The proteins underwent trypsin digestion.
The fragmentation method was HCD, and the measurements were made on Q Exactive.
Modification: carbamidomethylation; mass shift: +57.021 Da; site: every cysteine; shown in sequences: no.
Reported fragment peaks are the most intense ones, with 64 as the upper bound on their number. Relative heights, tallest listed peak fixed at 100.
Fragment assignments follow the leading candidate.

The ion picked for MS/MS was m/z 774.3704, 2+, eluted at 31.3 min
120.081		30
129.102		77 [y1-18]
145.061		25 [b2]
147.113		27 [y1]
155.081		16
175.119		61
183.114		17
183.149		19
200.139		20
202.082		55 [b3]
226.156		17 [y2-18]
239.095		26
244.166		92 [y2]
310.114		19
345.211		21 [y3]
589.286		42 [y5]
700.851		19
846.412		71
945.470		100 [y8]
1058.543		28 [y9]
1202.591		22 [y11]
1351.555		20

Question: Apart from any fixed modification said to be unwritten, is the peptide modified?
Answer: Nope.

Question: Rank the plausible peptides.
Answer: SGGGSSGLGLWEDTPK (firm)